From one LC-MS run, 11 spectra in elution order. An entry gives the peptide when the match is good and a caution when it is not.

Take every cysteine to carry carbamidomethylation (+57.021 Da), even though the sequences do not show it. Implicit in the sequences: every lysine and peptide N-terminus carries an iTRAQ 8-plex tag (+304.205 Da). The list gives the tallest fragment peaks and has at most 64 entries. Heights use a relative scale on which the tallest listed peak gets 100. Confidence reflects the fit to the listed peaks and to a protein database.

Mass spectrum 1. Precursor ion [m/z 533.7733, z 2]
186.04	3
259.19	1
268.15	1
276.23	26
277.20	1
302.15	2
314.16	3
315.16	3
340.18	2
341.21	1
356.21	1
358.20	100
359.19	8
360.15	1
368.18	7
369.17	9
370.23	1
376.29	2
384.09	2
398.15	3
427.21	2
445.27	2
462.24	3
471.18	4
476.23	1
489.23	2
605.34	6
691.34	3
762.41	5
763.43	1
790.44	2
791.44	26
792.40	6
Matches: {"AGGDADTR": "high, 90%"}
Chemical formula: C35[13C]7H71N14[15N]O17
Theoretical neutral mass: 1065.5358 Da
Backbone bonds with an ion: 3 of 7
Measured neutral mass: 1065.532 Da
Assigned peaks: 276.23 y2+, 376.29 b1+, 605.34 b4+, 691.34 y7+, 791.44 b6+, 792.40 b6+ iso1

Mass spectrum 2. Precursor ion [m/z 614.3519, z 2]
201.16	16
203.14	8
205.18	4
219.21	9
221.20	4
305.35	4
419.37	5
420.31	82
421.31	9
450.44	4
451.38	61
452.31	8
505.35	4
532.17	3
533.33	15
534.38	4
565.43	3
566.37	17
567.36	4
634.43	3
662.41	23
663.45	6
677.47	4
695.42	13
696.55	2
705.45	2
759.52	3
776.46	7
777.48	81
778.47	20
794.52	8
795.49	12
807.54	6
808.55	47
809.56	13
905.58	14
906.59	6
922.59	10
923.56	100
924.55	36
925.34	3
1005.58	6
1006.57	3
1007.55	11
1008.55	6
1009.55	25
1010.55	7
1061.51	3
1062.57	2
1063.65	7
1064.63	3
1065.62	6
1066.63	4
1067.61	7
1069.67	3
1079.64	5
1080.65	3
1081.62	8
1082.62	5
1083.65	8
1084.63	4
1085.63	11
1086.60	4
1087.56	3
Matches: no reliable match
Measured neutral mass: 1226.689 Da

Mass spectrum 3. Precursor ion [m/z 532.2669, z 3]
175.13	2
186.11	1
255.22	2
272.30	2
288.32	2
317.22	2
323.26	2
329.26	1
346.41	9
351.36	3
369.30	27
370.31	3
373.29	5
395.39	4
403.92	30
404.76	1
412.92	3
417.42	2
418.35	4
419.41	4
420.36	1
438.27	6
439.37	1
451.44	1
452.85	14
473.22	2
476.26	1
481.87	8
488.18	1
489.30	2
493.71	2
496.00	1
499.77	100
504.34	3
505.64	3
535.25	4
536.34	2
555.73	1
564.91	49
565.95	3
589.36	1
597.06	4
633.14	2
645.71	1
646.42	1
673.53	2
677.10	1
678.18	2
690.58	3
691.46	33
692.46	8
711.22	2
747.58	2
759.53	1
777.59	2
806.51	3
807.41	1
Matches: no reliable match
Measured neutral mass: 1593.779 Da

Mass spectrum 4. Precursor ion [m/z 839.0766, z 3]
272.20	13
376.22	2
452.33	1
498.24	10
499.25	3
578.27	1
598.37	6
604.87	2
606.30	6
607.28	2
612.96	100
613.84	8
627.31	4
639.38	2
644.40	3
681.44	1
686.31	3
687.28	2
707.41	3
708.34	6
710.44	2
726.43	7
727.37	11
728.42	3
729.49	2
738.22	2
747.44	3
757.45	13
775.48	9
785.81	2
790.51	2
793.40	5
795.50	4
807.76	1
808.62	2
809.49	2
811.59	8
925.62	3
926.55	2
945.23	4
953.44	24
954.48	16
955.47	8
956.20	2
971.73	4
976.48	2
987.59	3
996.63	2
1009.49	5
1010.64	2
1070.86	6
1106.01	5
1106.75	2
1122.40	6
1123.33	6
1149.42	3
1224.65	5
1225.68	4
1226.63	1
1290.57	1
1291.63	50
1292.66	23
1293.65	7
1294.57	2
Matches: {"ATEPGSEVTDPRQSEEPEPR": "high, 90%"}
Chemical formula: C97[13C]7H167N30[15N]O41
Theoretical neutral mass: 2514.2141 Da
Backbone bonds with an ion: 7 of 19
Measured neutral mass: 2514.208 Da
Assigned peaks: 272.20 y2+, 376.22 b1+, 498.24 y4+, 499.25 y4+ iso1, 606.30 b3+, 607.28 b3+ iso1, 612.96 y10++, 627.31 y5+, 953.44 y8-H2O+, 954.48 y8-H2O+ iso1, 976.48 b7+, 1009.49 b16++, 1224.65 y10+, 1225.68 y10+ iso1, 1291.63 b10+, 1292.66 b10+ iso1

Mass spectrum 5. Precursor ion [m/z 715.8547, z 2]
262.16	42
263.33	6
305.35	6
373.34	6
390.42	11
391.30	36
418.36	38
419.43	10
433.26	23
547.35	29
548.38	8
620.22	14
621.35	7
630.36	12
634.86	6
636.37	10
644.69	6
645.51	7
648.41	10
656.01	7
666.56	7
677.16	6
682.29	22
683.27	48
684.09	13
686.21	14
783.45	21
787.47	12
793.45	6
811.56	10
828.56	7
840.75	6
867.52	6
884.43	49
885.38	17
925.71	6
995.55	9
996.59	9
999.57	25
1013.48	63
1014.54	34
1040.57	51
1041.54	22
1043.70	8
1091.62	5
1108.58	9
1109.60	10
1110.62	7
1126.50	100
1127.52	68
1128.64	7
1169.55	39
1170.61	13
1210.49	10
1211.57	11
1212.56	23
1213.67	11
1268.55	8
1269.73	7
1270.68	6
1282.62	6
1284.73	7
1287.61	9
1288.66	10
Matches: {"LETYNDESR": "very high, 99%"}
Chemical formula: C53[13C]7H95N16[15N]O23
Theoretical neutral mass: 1429.6992 Da
Backbone bonds with an ion: 7 of 8
Measured neutral mass: 1429.695 Da
Assigned peaks: 262.16 y2+, 373.34 y3-H2O+, 390.42 a1+, 391.30 y3+, 418.36 b1+, 419.43 b1+ iso1, 547.35 b2+, 548.38 b2+ iso1, 620.22 y5+, 621.35 y5+ iso1, 630.36 b3-H2O+, 648.41 b3+, 783.45 y6+, 793.45 b4-H2O+, 811.56 b4+, 867.52 y7-NH3+, 884.43 y7+, 885.38 y7+ iso1, 925.71 b5+, 995.55 y8-H2O+, 1013.48 y8+, 1014.54 y8+ iso1, 1040.57 b6+, 1041.54 b6+ iso1, 1169.55 b7+, 1170.61 b7+ iso1

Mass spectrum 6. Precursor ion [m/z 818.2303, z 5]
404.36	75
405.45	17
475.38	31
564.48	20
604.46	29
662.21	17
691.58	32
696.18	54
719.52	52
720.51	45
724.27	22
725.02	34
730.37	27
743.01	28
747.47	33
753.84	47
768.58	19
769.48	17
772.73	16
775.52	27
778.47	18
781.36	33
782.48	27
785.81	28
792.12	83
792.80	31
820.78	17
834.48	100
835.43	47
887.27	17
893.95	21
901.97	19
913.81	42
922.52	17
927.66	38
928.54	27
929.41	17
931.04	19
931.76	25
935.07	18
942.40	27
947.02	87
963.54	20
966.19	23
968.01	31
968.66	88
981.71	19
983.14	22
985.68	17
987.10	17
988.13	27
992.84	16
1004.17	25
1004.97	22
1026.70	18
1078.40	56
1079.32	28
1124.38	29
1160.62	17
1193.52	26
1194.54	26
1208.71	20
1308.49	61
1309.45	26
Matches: no confident match
Measured neutral mass: 4086.115 Da

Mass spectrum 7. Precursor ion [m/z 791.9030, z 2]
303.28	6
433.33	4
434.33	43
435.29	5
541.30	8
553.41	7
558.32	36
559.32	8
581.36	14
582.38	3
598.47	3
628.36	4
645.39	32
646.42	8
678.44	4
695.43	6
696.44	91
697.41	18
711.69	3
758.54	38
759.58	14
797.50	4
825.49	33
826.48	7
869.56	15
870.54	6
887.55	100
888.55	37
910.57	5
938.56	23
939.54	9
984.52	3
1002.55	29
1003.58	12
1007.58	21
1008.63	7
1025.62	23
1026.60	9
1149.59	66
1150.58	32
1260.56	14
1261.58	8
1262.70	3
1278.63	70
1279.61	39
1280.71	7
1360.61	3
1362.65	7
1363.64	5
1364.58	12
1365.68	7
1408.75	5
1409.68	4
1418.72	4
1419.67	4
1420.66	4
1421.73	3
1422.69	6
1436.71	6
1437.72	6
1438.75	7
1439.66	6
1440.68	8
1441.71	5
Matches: {"EFDELSPSAQR": "very high, 99%"}
Chemical formula: C61[13C]7H107N18[15N]O24
Theoretical neutral mass: 1581.7942 Da
Backbone bonds with an ion: 8 of 10
Measured neutral mass: 1581.791 Da
Assigned peaks: 303.28 y2+, 434.33 b1+, 435.29 b1+ iso1, 541.30 y5-NH3+, 553.41 a2+, 558.32 y5+, 559.32 y5+ iso1, 581.36 b2+, 582.38 b2+ iso1, 628.36 y6-NH3+, 645.39 y6+, 646.42 y6+ iso1, 678.44 b3-H2O+, 696.44 b3+, 697.41 b3+ iso1, 758.54 y7+, 759.58 y7+ iso1, 797.50 a4+, 825.49 b4+, 826.48 b4+ iso1, 869.56 y8-H2O+, 887.55 y8+, 888.55 y8+ iso1, 910.57 a5+, 938.56 b5+, 939.54 b5+ iso1, 984.52 y9-H2O+, 1002.55 y9+, 1003.58 y9+ iso1, 1007.58 b6-H2O+, 1008.63 b6-H2O+ iso1, 1025.62 b6+, 1026.60 b6+ iso1, 1149.59 y10+, 1150.58 y10+ iso1, 1280.71 b9+, 1408.75 b10+, 1409.68 b10+ iso1

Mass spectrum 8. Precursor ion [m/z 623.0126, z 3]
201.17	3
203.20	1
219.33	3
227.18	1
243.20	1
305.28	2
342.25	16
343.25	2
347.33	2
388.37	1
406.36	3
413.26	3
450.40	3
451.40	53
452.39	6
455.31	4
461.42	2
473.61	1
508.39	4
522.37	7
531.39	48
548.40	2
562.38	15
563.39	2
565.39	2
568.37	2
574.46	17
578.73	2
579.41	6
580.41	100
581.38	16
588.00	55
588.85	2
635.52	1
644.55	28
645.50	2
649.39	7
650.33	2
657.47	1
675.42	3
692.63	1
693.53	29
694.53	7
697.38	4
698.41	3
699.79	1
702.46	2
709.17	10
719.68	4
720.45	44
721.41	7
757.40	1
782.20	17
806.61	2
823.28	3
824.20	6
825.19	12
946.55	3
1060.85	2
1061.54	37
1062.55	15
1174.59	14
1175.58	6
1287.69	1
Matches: {"TGGEAPEDLLEK": "very high, 99%"}
Chemical formula: C67[13C]14H135N19[15N]2O28
Theoretical neutral mass: 1866.0196 Da
Backbone bonds with an ion: 8 of 11
Measured neutral mass: 1866.016 Da
Assigned peaks: 406.36 b1+, 451.40 y1+, 452.39 y1+ iso1, 522.37 b8-H2O++, 531.39 b8++, 562.38 y2-H2O+, 565.39 y7-H2O++, 574.46 y7++, 580.41 y2+, 581.38 y2+ iso1, 588.00 b9++, 644.55 b10++, 649.39 b4+, 650.33 b4+ iso1, 675.42 y3-H2O+, 693.53 y3+, 694.53 y3+ iso1, 709.17 b11++, 720.45 b5+, 721.41 b5+ iso1, 806.61 y4+, 946.55 b7+, 1061.54 b8+, 1062.55 b8+ iso1, 1174.59 b9+, 1175.58 b9+ iso1, 1287.69 b10+

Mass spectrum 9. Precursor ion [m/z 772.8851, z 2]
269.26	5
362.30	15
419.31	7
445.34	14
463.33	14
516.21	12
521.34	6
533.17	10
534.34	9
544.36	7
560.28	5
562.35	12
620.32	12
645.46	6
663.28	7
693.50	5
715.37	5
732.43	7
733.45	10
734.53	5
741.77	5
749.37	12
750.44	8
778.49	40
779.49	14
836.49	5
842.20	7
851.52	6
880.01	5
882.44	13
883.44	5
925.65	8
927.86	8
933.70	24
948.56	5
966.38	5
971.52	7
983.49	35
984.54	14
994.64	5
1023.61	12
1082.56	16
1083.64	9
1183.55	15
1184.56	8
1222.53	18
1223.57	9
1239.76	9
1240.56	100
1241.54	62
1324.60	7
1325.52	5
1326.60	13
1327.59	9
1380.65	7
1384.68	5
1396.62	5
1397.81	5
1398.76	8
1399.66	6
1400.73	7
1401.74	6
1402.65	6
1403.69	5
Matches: unassigned
Measured neutral mass: 1543.756 Da

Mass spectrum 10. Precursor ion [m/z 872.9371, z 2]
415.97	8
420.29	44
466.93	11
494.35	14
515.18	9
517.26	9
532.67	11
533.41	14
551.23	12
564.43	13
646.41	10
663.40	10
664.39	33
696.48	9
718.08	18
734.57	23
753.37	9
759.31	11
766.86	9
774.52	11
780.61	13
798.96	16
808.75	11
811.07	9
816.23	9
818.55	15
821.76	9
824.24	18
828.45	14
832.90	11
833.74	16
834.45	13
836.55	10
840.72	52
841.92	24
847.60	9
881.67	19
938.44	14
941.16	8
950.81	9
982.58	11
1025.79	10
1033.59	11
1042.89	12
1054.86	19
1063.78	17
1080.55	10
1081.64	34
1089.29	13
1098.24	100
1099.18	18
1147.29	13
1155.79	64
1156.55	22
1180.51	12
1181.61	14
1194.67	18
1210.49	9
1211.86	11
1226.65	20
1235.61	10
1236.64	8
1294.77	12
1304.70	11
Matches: none found
Measured neutral mass: 1743.860 Da

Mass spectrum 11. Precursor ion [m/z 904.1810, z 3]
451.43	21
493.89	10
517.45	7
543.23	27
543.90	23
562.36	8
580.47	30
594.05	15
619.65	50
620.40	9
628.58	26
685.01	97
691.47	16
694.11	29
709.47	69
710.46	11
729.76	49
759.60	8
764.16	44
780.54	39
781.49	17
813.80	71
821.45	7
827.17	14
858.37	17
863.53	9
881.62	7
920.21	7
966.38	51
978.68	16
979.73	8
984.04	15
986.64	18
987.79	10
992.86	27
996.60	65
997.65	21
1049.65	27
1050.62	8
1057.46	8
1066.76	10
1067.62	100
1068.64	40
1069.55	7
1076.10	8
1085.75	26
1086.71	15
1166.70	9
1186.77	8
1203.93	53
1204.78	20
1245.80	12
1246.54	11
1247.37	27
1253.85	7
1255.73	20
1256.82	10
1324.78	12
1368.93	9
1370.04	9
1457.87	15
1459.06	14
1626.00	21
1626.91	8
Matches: {"LVLEQVVTSIASVADTAEEK": "very high, 99%"}
Chemical formula: C105[13C]14H204N28[15N]2O40
Theoretical neutral mass: 2709.5262 Da
Backbone bonds with an ion: 15 of 19
Measured neutral mass: 2709.521 Da
Assigned peaks: 451.43 y1+, 493.89 b6++, 517.45 b2+, 562.36 y2-H2O+, 580.47 y2+, 685.01 b10-H2O++, 691.47 y3-H2O+, 694.11 b10++, 709.47 y3+, 710.46 y3+ iso1, 729.76 b11++, 759.60 b4+, 764.16 b12-H2O++, 780.54 y4+, 781.49 y4+ iso1, 813.80 y13++ or b13-H2O++, 858.37 b14++, 881.62 y5+, 966.38 b16++, 978.68 y6-H2O+, 979.73 y6-H2O+ iso1, 986.64 b6+, 987.79 b6+ iso1, 992.86 b17-H2O++, 996.60 y6+, 997.65 y6+ iso1, 1049.65 y7-H2O+, 1057.46 b18-H2O++, 1067.62 y7+, 1068.64 y7+ iso1, 1085.75 b7+, 1086.71 b7+ iso1, 1166.70 y8+, 1186.77 b8+, 1253.85 y9+, 1324.78 y10+, 1368.93 b10-H2O+, 1457.87 b11+, 1459.06 b11+ iso1, 1626.00 y13+, 1626.91 y13+ iso1

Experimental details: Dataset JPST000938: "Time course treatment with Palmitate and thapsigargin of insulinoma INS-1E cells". Origin (species): Rattus rattus. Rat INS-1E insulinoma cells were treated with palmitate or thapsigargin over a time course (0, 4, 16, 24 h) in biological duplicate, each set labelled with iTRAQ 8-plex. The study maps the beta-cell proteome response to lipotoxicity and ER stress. Sample details: material: INS-1E insulinoma cells; strain: INS-1E. The peptides come from proteins digested with trypsin. Instrument = LTQ Orbitrap Velos; fragmentation = CID. Expect fragment mass errors of up to 0.5 m/z.